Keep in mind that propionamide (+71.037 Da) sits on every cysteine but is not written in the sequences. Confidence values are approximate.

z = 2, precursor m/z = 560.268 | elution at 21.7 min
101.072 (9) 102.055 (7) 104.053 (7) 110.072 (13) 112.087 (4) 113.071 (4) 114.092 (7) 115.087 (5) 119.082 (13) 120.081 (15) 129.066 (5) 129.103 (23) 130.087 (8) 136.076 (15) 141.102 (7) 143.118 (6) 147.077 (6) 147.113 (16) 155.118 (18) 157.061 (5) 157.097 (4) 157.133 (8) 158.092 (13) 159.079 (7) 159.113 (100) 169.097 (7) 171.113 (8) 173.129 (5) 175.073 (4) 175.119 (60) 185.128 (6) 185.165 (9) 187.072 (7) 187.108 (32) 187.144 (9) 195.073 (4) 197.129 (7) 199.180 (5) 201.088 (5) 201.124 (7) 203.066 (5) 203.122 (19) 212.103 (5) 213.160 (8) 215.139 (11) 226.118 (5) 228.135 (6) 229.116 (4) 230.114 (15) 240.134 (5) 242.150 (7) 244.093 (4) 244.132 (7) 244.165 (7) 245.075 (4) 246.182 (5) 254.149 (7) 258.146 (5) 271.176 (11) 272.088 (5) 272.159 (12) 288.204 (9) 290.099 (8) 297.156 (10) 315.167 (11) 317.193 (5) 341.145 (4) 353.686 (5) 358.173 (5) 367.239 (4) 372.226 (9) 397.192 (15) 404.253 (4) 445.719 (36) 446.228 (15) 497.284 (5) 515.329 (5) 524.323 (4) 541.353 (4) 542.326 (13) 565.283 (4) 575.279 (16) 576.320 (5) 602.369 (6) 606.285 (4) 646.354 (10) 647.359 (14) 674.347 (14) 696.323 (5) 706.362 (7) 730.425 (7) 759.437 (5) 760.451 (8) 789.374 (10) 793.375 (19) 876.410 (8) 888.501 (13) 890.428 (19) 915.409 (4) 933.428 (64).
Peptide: SVGSDVEEAAR - 99%
Formula: C44H74N14O20 | Explained intensity: 33% | Bond coverage: 7 of 10 | Observed mass: 1118.521 Da | Order taken from the database: S1-V2
Assigned peaks:
102.055 → immonium E
112.087 → immonium R-NH3
158.092 → y1-NH3
159.113 → a2
169.097 → b2-H2O
175.119 → y1
187.108 → b2
226.118 → b3-H2O
244.132 → b3
317.193 → y3
575.279 → y5
674.347 → y6
789.374 → y7
876.410 → y8
933.428 → y9

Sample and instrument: Protein cleavage by trypsin. Instrument | Q Exactive.